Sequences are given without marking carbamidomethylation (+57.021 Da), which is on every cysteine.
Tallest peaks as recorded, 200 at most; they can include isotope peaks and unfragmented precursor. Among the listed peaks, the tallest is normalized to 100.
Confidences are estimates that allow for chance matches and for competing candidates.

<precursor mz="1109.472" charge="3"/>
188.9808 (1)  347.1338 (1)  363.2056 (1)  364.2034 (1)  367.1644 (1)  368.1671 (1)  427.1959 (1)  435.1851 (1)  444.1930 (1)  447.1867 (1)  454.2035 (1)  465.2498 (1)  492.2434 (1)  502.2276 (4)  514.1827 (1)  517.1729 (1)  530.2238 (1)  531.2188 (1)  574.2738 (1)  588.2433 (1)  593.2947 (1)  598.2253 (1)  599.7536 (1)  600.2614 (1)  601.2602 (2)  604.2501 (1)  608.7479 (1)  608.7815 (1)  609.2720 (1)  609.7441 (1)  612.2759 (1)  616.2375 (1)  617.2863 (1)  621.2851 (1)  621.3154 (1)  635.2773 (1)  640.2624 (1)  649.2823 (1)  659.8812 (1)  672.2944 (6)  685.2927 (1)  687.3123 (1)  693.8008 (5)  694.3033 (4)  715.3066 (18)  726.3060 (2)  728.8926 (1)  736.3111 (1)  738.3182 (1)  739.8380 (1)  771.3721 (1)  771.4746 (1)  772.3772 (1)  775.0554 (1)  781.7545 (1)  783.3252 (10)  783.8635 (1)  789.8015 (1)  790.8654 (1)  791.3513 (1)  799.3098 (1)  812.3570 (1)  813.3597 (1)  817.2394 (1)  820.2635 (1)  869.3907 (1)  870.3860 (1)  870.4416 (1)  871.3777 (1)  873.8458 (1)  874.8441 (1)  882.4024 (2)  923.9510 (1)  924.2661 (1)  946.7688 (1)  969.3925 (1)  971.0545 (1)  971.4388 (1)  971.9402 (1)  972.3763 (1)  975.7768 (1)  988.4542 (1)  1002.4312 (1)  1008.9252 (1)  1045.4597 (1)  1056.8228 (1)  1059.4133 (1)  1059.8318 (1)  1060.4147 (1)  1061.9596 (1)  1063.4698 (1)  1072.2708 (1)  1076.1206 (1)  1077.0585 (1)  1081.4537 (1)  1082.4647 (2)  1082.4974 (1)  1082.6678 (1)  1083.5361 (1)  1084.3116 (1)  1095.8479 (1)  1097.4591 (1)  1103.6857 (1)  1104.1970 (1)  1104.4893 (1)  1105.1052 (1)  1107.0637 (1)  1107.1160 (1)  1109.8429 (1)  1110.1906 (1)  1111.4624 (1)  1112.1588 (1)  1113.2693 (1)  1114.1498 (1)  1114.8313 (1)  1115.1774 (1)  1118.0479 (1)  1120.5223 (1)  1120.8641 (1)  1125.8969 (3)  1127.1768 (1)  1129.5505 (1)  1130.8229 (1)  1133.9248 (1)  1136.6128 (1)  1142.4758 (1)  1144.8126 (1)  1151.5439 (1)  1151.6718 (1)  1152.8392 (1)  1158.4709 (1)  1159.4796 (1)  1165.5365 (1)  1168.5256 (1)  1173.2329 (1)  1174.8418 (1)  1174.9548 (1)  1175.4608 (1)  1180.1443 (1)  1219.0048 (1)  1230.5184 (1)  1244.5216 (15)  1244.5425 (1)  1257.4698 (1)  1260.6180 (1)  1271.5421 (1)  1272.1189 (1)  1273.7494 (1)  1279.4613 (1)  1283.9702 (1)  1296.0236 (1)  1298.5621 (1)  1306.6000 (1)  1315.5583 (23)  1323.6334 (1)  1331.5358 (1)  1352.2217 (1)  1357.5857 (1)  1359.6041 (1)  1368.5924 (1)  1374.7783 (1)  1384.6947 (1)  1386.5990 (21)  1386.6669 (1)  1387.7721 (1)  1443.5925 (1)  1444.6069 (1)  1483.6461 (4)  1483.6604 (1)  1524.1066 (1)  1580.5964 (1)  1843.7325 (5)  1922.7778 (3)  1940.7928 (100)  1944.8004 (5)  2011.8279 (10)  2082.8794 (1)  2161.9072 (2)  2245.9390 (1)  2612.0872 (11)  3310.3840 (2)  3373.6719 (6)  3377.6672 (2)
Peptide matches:
#1 VPSCGDVPGPDYAAPPPAEEDCYVGDGTDYR, probability 90%
Mods: only the fixed ones
Molecular formula: C142H204N36O53S2
Calculated mass: 3325.3816 Da
Intensity explained: 68%
Bond coverage: 15 of 30
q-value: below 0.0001
Neutral mass: 3325.394 Da
Ion assignments: y6 = 726.31, y7 = 783.33, y8 = 882.40, y9 = 1045.46, y13^2+ = 789.80, y15^2+ = 873.85, y16 = 1843.73, y17 = 1940.79, y18 = 2011.83, y19 = 2082.88, y20 = 2245.94, y24 = 2612.09, b4 = 444.19, b6 = 616.24, b7 = 715.31, b8 = 812.36, b11 = 1081.45, b12 = 1244.52, b13 = 1315.56, b14 = 1386.60, b15 = 1483.65, y17-18 = 1922.78, b6-18 = 598.23, b14-18 = 1368.59, a6 = 588.24, a7 = 687.31, YVGD internal = 435.19, PDYA internal = 447.19, PPPAE internal = 492.24, PSCGD internal = 517.17, PGPDY internal = 530.22, PGPDYA internal = 601.26, PPPAEE internal = 621.29, b8 isotope = 813.36

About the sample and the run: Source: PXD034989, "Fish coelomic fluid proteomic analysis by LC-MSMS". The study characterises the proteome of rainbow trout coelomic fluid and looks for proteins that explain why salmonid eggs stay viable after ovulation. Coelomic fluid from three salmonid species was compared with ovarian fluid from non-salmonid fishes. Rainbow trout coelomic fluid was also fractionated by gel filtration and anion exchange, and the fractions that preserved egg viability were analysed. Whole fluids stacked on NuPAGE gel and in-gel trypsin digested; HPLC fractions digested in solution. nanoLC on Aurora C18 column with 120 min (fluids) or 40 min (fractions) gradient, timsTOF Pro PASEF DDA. Proteins were proteolysed with trypsin. Which instrument? timsTOF Pro.